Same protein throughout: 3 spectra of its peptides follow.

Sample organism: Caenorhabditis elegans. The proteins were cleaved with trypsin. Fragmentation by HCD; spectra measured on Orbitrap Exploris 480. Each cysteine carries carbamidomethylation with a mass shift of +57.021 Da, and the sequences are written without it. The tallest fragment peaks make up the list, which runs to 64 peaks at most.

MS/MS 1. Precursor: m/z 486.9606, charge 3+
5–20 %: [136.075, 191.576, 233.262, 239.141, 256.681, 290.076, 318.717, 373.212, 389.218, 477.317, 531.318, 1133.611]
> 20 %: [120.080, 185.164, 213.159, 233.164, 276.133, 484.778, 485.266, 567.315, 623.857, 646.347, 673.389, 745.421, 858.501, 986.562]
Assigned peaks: imm(F) = 120.08, a2 = 185.16, b2 = 213.16, internal-FQ = 276.13, y6++ = 373.21, internal-LFQ = 389.22, y8-H2O++ = 484.78, y8-NH3++ = 485.27, y4 = 531.32, y9++ = 567.32, y10++ = 623.86, y5 = 646.35, y11++ = 673.39, y6 = 745.42, y7 = 858.50, y8 = 986.56, y9 = 1133.61
Proposed peptide: IVLFQLVDDKLR
Reliability: 99%
Next best: nothing close

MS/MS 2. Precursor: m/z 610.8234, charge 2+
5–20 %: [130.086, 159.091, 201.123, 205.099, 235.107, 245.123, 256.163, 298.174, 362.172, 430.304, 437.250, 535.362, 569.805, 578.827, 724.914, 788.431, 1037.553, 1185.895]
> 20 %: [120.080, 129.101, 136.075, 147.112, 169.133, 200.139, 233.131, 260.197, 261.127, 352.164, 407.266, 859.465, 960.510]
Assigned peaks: y1-H2O = 129.10, y1-NH3 = 130.09, y1 = 147.11, imm(W) = 159.09, a2 = 233.13, y2 = 260.20, b2 = 261.13, b3-CH4SO = 298.17, b3 = 362.17, y4 = 430.30, y7 = 788.43, y8 = 859.47, y9 = 960.51
Proposed peptide: M(ox)ITAGWDGLIK
Reliability: 99%
Next best: nothing close

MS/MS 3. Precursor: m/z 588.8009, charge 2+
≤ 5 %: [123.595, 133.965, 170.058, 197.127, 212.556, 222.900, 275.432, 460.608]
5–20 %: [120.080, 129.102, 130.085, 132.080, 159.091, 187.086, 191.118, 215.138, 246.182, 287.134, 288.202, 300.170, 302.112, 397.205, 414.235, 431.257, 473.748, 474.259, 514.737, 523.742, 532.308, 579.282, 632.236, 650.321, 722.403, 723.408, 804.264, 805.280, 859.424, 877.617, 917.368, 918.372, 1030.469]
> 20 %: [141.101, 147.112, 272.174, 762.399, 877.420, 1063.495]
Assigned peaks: y1-H2O = 129.10, y1-NH3 = 130.09, y1 = 147.11, imm(W) = 159.09, y2 = 246.18, a2 = 272.17, internal-TGQ = 287.13, b2 = 300.17, internal-WD = 302.11, y4-NH3 = 414.24, y4 = 431.26, y9-NH3++ = 523.74, y5 = 532.31, y7 = 762.40, y8-H2O = 859.42, y8 = 877.42, b9 = 1030.47, y9 = 1063.50
Proposed peptide: LWDTETGQVK
Reliability: 99%
Next best: nothing close

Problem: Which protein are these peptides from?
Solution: Pre-mRNA-processing factor 17 (prp-17, O44729).

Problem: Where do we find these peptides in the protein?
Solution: LWDTETGQVK (345-354), IVLFQLVDDKLR (472-483), MITAGWDGLIK (554-564).

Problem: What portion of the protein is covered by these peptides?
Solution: That is 33 of 567 residues, so 6%.